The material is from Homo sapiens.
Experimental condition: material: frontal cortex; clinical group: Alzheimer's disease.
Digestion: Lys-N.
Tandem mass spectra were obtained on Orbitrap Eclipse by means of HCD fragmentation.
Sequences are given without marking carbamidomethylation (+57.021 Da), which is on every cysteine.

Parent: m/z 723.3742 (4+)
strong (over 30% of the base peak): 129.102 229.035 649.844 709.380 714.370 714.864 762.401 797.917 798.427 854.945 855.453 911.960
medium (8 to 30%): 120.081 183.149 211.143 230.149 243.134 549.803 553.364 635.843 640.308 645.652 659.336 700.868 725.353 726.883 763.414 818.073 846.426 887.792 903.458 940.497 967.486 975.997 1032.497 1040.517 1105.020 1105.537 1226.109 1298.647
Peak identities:
  726.883 y12++
  762.401 y13++
  797.917 y14++
  854.945 y15++
  911.960 y16++
  975.997 y17++
  1040.517 y18++
  1105.020 y19++
  1226.109 y21++
  887.792 y23+++
  230.149 b2+
  553.364 b5+
  940.497 b8+
  243.134 y2-H2O+
  846.426 y15-NH3++
  903.458 y16-NH3++
  967.486 y17-NH3++
  640.308 b11-NH3++
  855.453 y15++ 13C
Shortlist:
  KTPIIEEEQNNAANTQKHPSRRSEL - probable
Modifications: none; Formula: C120H200N40O43; Explained intensity: 43%; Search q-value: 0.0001; Taxon: Homo sapiens; Neutral mass: 2889.468 Da